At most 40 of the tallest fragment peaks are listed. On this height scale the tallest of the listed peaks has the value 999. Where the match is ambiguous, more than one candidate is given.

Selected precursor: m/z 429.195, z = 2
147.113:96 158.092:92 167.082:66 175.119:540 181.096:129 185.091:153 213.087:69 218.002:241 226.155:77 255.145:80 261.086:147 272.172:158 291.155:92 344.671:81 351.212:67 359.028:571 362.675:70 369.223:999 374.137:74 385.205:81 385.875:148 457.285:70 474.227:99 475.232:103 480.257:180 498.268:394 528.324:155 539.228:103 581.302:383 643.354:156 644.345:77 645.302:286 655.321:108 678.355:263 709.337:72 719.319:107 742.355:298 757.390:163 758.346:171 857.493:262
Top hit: DPM[Oxidation]EPPR
Match confidence: 99%
Alternative assignments: -
Elemental formula: C35H56N10O13S
Monoisotopic mass: 856.3749 Da
Intensity explained: 55%
Bonds covered: 6 of 6
From protein: SNW domain-containing protein 1 (SNW1, Q13573)
Location: 205-211
Stretches of unproven order: none
Fragment matches:
158.092,y1-NH3
175.119,y1
185.091,a2
213.087,b2
255.145,y2-NH3
272.172,y2
351.212,y3-H2O
362.675,y6-H2O++
369.223,y3
374.137,int PM[Oxidation]E
480.257,y4-H2O
498.268,y4
581.302,y5-CH4SO
645.302,y5
678.355,y6-CH4SO
742.355,y6

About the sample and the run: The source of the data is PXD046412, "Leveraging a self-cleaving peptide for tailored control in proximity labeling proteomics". Sample: Homo sapiens. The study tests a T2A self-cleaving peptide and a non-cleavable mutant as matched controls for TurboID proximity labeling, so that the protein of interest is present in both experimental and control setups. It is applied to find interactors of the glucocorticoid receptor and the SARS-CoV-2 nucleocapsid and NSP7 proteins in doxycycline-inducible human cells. The sample: material: cells; extract: streptavidin pull-down of biotinylated proteins. Proteolysis was carried out with trypsin. The instrument used was Q Exactive HF. Multiply charged fragments may be listed at their singly charged m/z, since the data were charge-deconvoluted.